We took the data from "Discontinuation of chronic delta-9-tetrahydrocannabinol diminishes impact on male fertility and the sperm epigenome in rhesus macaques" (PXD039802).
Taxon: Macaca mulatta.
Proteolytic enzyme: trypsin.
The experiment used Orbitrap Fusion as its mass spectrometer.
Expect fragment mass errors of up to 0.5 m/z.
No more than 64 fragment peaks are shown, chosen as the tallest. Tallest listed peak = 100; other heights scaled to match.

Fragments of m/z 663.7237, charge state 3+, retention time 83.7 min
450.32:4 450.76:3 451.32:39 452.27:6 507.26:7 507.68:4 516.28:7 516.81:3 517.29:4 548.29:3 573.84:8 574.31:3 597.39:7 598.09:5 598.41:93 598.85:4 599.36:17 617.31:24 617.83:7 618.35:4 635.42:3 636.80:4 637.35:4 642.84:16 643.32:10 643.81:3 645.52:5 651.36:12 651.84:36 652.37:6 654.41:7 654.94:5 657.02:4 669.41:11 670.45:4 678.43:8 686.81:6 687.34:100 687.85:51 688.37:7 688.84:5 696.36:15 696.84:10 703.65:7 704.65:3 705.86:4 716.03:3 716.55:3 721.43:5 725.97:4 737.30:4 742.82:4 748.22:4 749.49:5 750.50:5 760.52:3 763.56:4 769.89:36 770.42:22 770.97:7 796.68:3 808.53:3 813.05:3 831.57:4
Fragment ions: 451.32 -> y1 +K(+304.21); 598.41 -> y2 +F; 669.41 -> y3 +A; 687.34 -> y10^2; 831.57 -> b5; 617.31 -> b9^2; 696.36 -> b11^2 +SA; 769.89 -> b12^2 +F; 651.36 -> y3-H2O; 678.43 -> y10-H2O^2; 651.84 -> b10-H2O^2; 452.27 -> y1 iso1; 670.45 -> y3 iso1
Call: (+304.21)-LVVQSSIDSSAFK(+304.21)
Certainty: 99%
Close rivals: n/a
PTMs: a TMTpro tag on the N-terminus and a TMTpro tag on K13 | Calculated monoisotopic mass: 1988.1439 Da | Residues the ladder does not order: L1-V3, Q4-S5, S6-S9